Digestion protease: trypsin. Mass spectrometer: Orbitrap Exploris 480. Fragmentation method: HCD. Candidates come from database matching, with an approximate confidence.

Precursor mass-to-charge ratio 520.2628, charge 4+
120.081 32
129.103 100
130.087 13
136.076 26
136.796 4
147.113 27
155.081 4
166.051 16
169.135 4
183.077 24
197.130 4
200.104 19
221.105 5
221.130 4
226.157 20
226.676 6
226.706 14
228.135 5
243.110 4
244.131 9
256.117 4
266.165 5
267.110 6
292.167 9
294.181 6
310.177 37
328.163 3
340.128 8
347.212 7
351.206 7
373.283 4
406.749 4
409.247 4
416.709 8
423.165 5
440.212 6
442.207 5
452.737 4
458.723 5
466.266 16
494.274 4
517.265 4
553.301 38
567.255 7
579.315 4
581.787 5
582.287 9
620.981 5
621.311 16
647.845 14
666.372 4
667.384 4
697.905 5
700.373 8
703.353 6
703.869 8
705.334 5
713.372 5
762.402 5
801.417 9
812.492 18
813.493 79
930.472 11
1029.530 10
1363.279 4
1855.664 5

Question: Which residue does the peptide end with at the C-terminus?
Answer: It is lysine (K).

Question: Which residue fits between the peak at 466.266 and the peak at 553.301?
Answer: Here the gap is 87.035, a match for serine (S) with its residue mass of 87.032.

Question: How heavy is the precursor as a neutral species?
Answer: 2077.022 Da, from (m/z − 1.00728) × 4.

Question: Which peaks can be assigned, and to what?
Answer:
129.103,y1-H2O
553.301,y5
310.177,y2
120.081,imm(F)
147.113,y1
136.076,imm(Y)
183.077,b2-NH3
200.104,b2
466.266,y4
647.845,y11++
130.087,y1-NH3
1029.530,y9
244.131,SGV internal
801.417,y7
292.167,y2-H2O
700.373,y6
442.207,b4
579.315,y10++
494.274,VEHK internal
409.247,y3
328.163,b3

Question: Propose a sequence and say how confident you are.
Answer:
#1 AQQNNVEHKVETFSGVYK: 0.99

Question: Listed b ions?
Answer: b2, b3 and b4.